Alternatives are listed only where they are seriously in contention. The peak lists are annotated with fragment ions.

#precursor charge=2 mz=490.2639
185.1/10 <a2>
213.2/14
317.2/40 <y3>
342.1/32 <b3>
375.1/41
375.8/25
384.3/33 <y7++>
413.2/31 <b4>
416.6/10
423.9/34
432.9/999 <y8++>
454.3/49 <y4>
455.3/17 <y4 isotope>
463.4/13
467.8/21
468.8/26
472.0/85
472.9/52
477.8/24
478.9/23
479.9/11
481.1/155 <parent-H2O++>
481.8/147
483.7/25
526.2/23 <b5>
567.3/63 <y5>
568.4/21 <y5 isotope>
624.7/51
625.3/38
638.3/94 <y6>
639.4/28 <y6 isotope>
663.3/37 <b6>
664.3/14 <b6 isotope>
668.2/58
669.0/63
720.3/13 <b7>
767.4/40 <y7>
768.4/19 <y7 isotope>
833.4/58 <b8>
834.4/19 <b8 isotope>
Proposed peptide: DPEALHGLK - 99%
Calculated monoisotopic mass: 978.5134 Da
Precursor mass error: -0.2 ppm
Bond coverage: 8 of 8
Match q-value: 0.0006
Protein match: Malic enzyme (KP509_22G025900, A0A8T2S3G5)
Neutral mass: 978.513 Da
Order not fixed by the main ion series: none

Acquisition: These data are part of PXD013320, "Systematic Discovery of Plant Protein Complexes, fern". Organism(s): Ceratopteris richardii. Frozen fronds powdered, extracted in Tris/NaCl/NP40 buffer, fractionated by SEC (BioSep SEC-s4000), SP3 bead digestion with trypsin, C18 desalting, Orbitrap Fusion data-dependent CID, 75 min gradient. Recorded for this sample: run type: fraction series; material: frond extract; extract: native extract, size exclusion chromatography. The sample was digested using trypsin. Run on Orbitrap Fusion. Expect fragment mass errors of up to 0.5 m/z.